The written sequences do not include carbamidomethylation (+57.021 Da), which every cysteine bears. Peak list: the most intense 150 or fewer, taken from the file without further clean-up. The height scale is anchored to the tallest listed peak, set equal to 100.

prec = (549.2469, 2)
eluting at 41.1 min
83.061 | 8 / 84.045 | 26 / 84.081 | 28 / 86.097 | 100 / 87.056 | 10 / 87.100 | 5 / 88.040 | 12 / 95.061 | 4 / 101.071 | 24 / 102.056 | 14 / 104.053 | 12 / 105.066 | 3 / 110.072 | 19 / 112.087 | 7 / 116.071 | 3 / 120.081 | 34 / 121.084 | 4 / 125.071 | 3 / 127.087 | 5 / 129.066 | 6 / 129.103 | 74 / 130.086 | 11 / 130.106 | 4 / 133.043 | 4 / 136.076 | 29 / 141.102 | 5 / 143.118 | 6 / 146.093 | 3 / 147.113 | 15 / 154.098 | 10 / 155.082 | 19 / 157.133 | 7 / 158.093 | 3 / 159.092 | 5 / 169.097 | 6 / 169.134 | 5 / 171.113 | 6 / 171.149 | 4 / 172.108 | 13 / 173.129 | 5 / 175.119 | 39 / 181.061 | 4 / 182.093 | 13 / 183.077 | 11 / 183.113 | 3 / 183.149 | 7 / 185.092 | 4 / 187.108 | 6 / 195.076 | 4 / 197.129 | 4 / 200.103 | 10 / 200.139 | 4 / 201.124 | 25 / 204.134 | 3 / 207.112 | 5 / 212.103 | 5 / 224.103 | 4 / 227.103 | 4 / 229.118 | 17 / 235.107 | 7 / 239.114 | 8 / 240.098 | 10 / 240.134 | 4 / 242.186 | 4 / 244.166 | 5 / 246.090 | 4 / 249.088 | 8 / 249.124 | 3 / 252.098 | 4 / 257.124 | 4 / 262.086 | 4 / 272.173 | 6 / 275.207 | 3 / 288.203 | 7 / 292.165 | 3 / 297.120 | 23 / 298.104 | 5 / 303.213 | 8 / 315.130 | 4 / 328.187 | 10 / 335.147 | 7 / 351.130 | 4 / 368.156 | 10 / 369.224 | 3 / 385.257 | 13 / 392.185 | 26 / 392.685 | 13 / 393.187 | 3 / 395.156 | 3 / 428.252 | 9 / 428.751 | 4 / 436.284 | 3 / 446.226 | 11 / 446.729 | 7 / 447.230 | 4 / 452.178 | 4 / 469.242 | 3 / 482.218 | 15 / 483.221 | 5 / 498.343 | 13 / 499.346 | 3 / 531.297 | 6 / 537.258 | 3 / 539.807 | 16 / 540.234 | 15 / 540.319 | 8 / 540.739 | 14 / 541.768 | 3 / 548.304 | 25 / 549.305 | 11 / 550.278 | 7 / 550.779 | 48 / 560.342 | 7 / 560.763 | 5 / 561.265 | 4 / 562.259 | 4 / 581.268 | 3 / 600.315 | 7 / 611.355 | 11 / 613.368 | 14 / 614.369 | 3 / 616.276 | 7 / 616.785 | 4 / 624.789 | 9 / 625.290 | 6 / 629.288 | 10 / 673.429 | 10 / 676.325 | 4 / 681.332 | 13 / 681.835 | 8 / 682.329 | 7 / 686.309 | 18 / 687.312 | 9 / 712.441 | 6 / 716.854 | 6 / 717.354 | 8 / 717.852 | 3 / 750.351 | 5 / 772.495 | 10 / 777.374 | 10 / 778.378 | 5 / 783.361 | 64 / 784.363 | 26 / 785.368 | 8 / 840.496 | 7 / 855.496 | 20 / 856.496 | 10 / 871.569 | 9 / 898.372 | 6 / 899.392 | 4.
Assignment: QADPGFFCR - 99%
Chemical formula: C48H68N14O14S | Error: +2.9 ppm | Bonds covered: 7 of 8 | Measured neutral mass: 1096.479 Da
Fragment annotation:
y6 783.361
y1 175.119
immonium F 120.081
y6 isotope 784.363
y6++ 392.185
immonium Q-NH3 84.045
a1 101.071
b3-H2O 297.120
y5 686.309
y3 482.218
a2 172.108
y6++ isotope 392.685
b2-H2O 182.093
immonium D 88.040
b2-NH3 183.077
b2 200.103
y4 629.288
y5 isotope 687.312
y6 2nd isotope 785.368
b6 616.276
immonium R-NH3 112.087
y2 335.147
b3-NH3 298.104
y3 isotope 483.221
b3 315.130
b5-NH3 452.178
immonium C(cam) 133.043
immonium F isotope 121.084
b4-NH3 395.156
y1-NH3 158.093
y6++ 2nd isotope 393.187
Another precursor seems to contribute: QQQVDIPLR, 2+, precursor 548.81. Ions: b2 257.124, y2 288.203, y3 385.257, y4 498.343, y5 613.368, y6 712.441, y7 840.496

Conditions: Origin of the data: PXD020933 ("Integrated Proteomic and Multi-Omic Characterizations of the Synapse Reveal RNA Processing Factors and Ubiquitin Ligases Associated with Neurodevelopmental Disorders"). Organisms in this study: Homo sapiens and Mus musculus. The enzyme used for digestion was trypsin. MS2 spectra: HCD, acquired on Q Exactive.